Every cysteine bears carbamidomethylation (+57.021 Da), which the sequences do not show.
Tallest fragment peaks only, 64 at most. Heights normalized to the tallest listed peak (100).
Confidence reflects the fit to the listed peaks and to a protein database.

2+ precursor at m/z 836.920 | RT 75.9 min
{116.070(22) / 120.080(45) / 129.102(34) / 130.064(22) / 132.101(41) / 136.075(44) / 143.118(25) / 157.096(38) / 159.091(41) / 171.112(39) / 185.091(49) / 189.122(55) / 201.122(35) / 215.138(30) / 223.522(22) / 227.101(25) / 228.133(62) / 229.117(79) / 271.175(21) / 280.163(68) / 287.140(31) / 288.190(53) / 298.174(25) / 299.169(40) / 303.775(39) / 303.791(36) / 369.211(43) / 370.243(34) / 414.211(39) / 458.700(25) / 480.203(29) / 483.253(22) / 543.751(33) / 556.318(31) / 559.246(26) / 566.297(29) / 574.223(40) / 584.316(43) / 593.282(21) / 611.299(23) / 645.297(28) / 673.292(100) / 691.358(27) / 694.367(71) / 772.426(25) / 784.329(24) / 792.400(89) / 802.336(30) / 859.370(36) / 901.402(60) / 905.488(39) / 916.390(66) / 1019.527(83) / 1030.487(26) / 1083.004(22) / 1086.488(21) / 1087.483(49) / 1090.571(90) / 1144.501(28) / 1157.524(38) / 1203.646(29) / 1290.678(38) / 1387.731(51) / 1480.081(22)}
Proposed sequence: VEPGSTCAVWGLGAVGL
ID confidence: very high
Other possibilities: nothing close
PTMs: only the fixed ones
Elemental formula: C74H117N19O23S
Matched intensity: 30%
From protein: S-(hydroxymethyl)glutathione dehydrogenase (LOC116288230, A0A6P8HDZ0)
Precursor neutral mass: 1671.825 Da
Peptide ends: one end was not made by the enzyme
Residues the ladder does not order: V1-E2, P3-A8, L12-A14
Peaks accounted for: y1 (132.101); imm W (159.091); y2-18 (171.112); y2 (189.122); a2 (201.122); internal GLG (228.133); b2 (229.117); y3 (288.190); a3 (298.174); internal GLGA (299.169); internal AVWG (414.211); internal PGSTCA (574.223); y8 (772.426); b8-18 (784.329); b8 (802.336); b9 (901.402); b10 (1087.483); b11 (1144.501)

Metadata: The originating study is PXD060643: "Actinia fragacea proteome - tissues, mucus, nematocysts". Species: Actinia fragacea. Experimental condition: extract: SDT buffer protein extract, trypsin digest. The digestion used trypsin. Fragmentation was carried out by HCD, with Q Exactive HF as the instrument.